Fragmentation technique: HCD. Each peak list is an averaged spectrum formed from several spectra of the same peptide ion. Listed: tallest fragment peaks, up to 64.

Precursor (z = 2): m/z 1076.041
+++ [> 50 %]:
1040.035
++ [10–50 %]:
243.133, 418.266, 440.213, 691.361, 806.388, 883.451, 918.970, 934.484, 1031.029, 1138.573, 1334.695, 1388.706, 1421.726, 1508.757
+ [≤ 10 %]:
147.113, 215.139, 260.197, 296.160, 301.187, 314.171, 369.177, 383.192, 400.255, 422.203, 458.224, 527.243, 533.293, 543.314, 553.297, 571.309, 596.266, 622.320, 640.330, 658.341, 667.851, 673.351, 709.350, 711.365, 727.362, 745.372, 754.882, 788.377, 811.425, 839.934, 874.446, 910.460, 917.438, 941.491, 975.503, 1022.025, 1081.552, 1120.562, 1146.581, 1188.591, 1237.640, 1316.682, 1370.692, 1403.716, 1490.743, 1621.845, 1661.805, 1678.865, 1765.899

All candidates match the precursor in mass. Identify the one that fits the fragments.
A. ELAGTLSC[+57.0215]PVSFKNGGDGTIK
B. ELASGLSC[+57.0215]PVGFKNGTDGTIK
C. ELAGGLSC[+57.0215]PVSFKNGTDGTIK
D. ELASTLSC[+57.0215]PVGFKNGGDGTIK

Answer: B
b and y ions that find a matching peak: 6 for A, 10 for B, 8 for C and 6 for D.

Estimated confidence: near certain, 99%
Peak identities:
147.11	y1
215.14	a2
243.13	b2
260.20	y2
296.16	b3-H2O
314.17	b3
383.19	b4-H2O
400.26	y4-H2O
418.27	y4
440.21	b5-H2O
458.22	b5
533.29	y5
543.31	a6
553.30	b6-H2O
571.31	b6
640.33	b7-H2O
658.34	b7
673.35	y7-H2O
691.36	y7
788.38	y8-NH3
910.46	y18-H2O(2+)
1120.56	y11-NH3
1316.68	y13-NH3